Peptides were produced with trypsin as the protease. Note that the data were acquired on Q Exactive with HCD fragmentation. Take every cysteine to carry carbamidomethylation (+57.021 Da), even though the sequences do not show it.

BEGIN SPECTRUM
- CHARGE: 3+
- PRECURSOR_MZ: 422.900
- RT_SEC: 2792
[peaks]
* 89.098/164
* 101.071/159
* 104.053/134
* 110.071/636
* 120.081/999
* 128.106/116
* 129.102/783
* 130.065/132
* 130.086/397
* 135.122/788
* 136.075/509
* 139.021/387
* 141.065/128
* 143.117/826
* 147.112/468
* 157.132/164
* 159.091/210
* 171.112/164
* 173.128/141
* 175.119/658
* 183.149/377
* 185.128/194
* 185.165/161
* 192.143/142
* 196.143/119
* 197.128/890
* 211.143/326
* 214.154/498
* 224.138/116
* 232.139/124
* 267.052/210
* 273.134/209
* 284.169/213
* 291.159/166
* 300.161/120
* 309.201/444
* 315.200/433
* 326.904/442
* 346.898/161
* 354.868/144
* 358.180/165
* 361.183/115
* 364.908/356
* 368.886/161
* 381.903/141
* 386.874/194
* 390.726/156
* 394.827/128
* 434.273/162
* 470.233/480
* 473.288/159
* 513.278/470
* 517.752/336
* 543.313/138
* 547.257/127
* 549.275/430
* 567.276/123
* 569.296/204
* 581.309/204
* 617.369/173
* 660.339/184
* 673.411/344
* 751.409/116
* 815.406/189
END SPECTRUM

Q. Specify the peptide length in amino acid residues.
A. 11 amino acid residues.

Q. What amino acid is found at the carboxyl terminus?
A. Lysine, written K.

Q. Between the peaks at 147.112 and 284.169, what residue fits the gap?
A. The separation is 137.057, consistent with histidine (H) at residue mass 137.059.

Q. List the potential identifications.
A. QLPLM(+15.99)VVGEHK - confident

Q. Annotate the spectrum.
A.
- 101.071: a1
- 104.053: M immonium
- 110.071: H immonium
- 129.102: y1-H2O
- 130.086: y1-NH3
- 147.112: y1
- 214.154: a2
- 224.138: b2-H2O
- 284.169: y2
- 358.180: int(PLM(+15.99))
- 434.273: b4-H2O
- 470.233: y4
- 513.278: y9 2+
- 569.296: y5
- 581.309: b5-H2O
- 751.409: y7-CH4SO
- 815.406: y7